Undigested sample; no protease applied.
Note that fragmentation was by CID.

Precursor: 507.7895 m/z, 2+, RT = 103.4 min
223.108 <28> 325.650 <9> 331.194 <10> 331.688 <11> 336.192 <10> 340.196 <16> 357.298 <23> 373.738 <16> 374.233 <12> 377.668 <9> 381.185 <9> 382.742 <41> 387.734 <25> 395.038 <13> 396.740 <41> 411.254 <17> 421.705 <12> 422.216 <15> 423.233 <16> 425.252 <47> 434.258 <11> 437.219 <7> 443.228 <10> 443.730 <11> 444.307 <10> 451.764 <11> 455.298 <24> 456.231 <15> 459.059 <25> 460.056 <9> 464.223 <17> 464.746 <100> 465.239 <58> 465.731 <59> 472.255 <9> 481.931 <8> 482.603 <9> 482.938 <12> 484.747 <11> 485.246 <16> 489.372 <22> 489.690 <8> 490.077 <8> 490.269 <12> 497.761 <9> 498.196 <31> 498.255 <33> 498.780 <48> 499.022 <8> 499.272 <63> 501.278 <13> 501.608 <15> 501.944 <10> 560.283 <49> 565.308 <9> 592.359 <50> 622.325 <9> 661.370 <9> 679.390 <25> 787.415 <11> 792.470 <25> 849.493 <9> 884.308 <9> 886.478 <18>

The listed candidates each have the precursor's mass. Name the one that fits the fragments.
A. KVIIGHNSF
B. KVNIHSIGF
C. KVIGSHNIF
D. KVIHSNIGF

B, namely KVNIHSIGF. Matching b and y ions: 4 for A, 13 for B, 4 for C and 10 for D.

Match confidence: confident, 99%
Assigned peaks:
y2: 223.108
b6-H2O++: 331.194
b6-NH3++: 331.688
y3: 336.192
b6++: 340.196
b7-H2O++: 387.734
b7++: 396.740
b8++: 425.252
b4: 455.298
p-H2O++: 498.780
p-NH3++: 499.272
y5: 560.283
b5: 592.359
b6-H2O: 661.370
b6: 679.390
y7: 787.415
b7: 792.470
b8: 849.493
y8: 886.478